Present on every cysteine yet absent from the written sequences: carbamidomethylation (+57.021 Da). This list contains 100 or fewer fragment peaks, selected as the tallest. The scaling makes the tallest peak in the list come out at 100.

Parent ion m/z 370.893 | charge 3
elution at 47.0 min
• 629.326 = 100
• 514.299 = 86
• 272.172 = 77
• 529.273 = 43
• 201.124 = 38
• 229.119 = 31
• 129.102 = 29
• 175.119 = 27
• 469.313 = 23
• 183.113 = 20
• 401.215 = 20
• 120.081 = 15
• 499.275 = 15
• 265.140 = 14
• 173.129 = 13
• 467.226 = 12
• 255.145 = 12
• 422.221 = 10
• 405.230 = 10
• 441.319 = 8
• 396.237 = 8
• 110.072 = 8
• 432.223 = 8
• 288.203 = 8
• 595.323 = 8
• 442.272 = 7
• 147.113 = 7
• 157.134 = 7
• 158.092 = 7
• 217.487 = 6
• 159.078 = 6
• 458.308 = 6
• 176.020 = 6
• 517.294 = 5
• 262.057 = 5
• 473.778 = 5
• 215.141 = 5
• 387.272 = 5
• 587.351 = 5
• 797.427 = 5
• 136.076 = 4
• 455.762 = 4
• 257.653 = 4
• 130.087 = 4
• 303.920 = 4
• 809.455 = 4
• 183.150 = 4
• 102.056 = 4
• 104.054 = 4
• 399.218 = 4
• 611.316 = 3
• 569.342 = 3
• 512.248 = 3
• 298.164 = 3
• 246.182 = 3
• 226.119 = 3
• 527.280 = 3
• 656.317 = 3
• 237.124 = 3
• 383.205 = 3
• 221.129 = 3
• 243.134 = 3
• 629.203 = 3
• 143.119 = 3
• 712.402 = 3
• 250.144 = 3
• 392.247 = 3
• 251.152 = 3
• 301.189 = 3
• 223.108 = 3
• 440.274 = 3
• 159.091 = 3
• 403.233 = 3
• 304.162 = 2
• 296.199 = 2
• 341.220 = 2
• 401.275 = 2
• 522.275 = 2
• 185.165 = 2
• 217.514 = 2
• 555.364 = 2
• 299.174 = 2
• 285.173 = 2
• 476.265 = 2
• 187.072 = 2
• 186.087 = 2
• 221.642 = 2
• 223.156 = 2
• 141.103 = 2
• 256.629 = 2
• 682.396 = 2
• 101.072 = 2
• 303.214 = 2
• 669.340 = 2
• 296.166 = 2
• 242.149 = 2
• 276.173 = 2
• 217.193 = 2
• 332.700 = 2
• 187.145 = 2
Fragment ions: 529.27 (y4+), 175.12 (y1+), 469.31 (b5+), 183.11 (b2-NH3+), 120.08 (b3-H2O++), 265.14 (y4++), 441.32 (a5+), 432.22 (y3+), 158.09 (y1-NH3+), 102.06 (imm(E)), 512.25 (y4-NH3+), 304.16 (y2+), 256.63 (y4-NH3++), 101.07 (imm(Q))
Call: KAGLVIPQER, very likely
PTMs: none; Explained intensity: 20%; Organism: Mus musculus; Neutral mass: 1109.657 Da; Order not shown by the fragments: K1-V5
Another precursor seems to contribute: ARPAMEAVIR (3+), giving 288.20 (y2+), 387.27 (y3+), 396.24 (b4+), 458.31 (y4+), 527.28 (b5+), 587.35 (y5+), 656.32 (b6+)

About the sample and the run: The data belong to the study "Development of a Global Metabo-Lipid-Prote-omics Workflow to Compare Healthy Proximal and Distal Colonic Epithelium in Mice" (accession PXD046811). The origin of the sample is Mus musculus. The sample: genotype: wild type; health: healthy. Cleaved with trypsin. MS/MS on Q Exactive HF-X, fragmentation by HCD.